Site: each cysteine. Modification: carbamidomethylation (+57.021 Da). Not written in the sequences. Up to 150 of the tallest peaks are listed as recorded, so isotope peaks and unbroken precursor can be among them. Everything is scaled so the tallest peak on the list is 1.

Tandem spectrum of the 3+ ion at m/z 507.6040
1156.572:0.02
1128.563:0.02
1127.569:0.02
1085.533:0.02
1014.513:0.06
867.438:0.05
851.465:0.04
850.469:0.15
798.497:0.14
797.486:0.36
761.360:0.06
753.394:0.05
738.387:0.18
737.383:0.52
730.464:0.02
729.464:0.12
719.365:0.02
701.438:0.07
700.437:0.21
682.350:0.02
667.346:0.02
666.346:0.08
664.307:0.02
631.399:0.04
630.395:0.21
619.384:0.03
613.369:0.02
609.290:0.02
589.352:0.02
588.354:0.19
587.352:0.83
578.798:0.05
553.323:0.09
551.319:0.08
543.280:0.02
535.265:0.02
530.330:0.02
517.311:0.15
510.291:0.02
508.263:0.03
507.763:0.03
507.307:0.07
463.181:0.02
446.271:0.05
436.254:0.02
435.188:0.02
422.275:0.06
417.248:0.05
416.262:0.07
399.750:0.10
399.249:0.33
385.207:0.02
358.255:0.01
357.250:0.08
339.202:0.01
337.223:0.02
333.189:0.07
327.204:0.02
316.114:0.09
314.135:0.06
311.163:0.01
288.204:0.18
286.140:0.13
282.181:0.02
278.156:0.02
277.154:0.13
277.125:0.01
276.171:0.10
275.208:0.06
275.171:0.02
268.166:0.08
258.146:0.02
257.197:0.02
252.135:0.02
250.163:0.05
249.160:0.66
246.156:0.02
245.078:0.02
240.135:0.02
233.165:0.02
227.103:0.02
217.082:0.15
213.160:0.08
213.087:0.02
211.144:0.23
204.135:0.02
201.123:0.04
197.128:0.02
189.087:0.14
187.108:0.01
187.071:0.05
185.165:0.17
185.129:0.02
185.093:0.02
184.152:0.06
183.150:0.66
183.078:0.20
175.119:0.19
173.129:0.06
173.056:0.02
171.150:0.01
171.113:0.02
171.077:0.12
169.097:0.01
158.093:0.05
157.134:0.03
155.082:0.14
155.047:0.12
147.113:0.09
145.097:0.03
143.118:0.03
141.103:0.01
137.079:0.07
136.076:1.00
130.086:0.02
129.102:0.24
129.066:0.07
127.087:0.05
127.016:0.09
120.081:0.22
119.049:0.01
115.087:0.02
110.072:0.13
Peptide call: PGPLAAFNAEHGIAR, highly likely, 90%
Modified residues: none
Monoisotopic mass: 1519.7896 Da
Intensity explained: 11%
Backbone bonds with an ion: 12 of 14
Organism: Paracoccus denitrificans
Fragment matches:
y(1): 175.119
y(2): 246.156
y(4): 416.262
y(5): 553.323
y(6): 682.350
y(7): 753.394
y(8): 867.438
y(9): 1014.513
y(10): 1085.533
y(10)++: 543.280
y(11): 1156.572
y(11)++: 578.798
b(2): 155.082
b(3): 252.135
b(5): 436.254
y(1)-NH3: 158.093
a(2): 127.087
immonium H: 110.072
immonium F: 120.081

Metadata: Organism(s): Paracoccus denitrificans PD1222. Protein digestion was performed with trypsin. Recorded on Q Exactive.